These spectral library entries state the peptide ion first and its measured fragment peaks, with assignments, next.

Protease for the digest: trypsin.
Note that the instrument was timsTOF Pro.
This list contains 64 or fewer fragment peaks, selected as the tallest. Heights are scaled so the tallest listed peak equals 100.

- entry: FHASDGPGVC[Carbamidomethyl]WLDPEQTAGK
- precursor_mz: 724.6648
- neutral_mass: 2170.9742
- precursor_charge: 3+
m/z 845.399 (I 100) = y8
m/z 730.370 (I 93) = y7
m/z 769.322 (I 61) = b8
m/z 868.390 (I 58) = b9
m/z 823.410 (I 37)
m/z 1028.422 (I 35) = b10
m/z 958.479 (I 24) = y9
m/z 1123.496 (I 24)
m/z 937.411 (I 24)
m/z 615.248 (I 23) = b6
m/z 894.445 (I 17)
m/z 1145.565 (I 16)
m/z 505.709 (I 12) = b10-H2O^2
m/z 420.234 (I 11)
m/z 504.277 (I 10) = y5
m/z 488.714 (I 10)
m/z 319.119 (I 9)
m/z 614.274 (I 9)
m/z 850.381 (I 9) = b9-H2O
m/z 742.328 (I 9)
m/z 633.315 (I 9) = y6
m/z 1214.498 (I 8) = b11
m/z 840.393 (I 8) = a9
m/z 1304.584 (I 8) = y11
m/z 730.401 (I 8)
m/z 640.229 (I 8)
m/z 510.244 (I 7)
m/z 677.623 (I 7)
m/z 575.228 (I 7) = int. C[Carbamidomethyl]WLD
m/z 523.215 (I 7)
m/z 622.142 (I 7)
m/z 707.312 (I 7)
m/z 778.294 (I 7)
m/z 742.292 (I 7)
m/z 524.242 (I 6)
m/z 513.698 (I 6)
m/z 544.731 (I 6)
m/z 796.380 (I 6)
m/z 976.461 (I 6)
m/z 695.351 (I 6)
m/z 547.829 (I 6)
m/z 817.325 (I 6)
m/z 376.218 (I 6) = y4
m/z 718.980 (I 6) = parent-NH3^3
m/z 443.208 (I 6)
m/z 706.946 (I 6)
m/z 639.535 (I 6)
m/z 492.669 (I 6)
m/z 563.193 (I 6)
m/z 944.898 (I 6)
m/z 712.950 (I 6)
m/z 618.223 (I 5)
m/z 617.751 (I 5)
m/z 798.362 (I 5)
m/z 615.208 (I 5)
m/z 694.607 (I 5)
m/z 757.357 (I 5)
m/z 666.728 (I 5)
m/z 670.907 (I 5)
m/z 752.308 (I 5)
m/z 471.199 (I 5)
m/z 714.717 (I 5)
m/z 862.426 (I 5)
m/z 745.354 (I 5)
$$$$
Assignment confidence: near certain

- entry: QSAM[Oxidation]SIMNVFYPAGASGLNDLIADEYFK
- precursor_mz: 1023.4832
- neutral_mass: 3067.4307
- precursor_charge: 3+
m/z 1780.869 (I 100) = y17
m/z 978.435 (I 43) = b9
m/z 1125.501 (I 40) = b10
m/z 772.348 (I 29) = y6
m/z 1943.932 (I 26) = y18
m/z 885.436 (I 18) = y7
m/z 879.365 (I 18) = b8
m/z 1288.568 (I 14) = b11
m/z 961.404 (I 14) = b9-NH3
m/z 701.311 (I 10) = y5
m/z 1113.546 (I 10) = y9
m/z 1227.581 (I 10) = y10
m/z 1763.849 (I 10) = y17-NH3
m/z 1271.542 (I 9) = b11-NH3
m/z 2091.006 (I 9) = y19
m/z 879.411 (I 9)
m/z 634.284 (I 8) = b6
m/z 896.433 (I 8)
m/z 300.170 (I 8)
m/z 3066.386 (I 8)
m/z 3050.450 (I 7)
m/z 1484.734 (I 7) = y13
m/z 1584.714 (I 7) = b15
m/z 645.789 (I 7)
m/z 644.787 (I 6)
m/z 1385.618 (I 6) = b12
m/z 998.513 (I 6) = y8
m/z 1612.778 (I 6) = y15
m/z 1513.676 (I 6) = b14
m/z 490.722 (I 5)
m/z 791.861 (I 5)
m/z 960.424 (I 5) = b9-H2O
m/z 1085.510 (I 5)
m/z 783.361 (I 4)
m/z 747.314 (I 4) = b7-H2O
m/z 847.425 (I 4)
m/z 954.492 (I 4)
m/z 668.333 (I 4)
m/z 554.244 (I 4)
m/z 2118.028 (I 4)
m/z 2839.296 (I 4)
m/z 586.285 (I 4) = y4
m/z 616.272 (I 4) = b6-H2O
m/z 945.409 (I 3)
m/z 850.376 (I 3)
m/z 1340.677 (I 3) = y11
m/z 1379.737 (I 3)
m/z 927.381 (I 3)
m/z 1012.483 (I 3)
m/z 542.760 (I 3)
m/z 604.273 (I 3)
m/z 1692.752 (I 3)
m/z 767.330 (I 3)
m/z 1096.539 (I 3)
m/z 756.323 (I 3)
m/z 1108.479 (I 3) = b10-NH3
m/z 526.296 (I 3)
m/z 997.545 (I 3)
m/z 599.247 (I 3)
m/z 607.289 (I 3)
m/z 716.334 (I 3)
m/z 692.359 (I 2)
m/z 457.248 (I 2)
m/z 2411.188 (I 2)
$$$$
Assignment confidence: near certain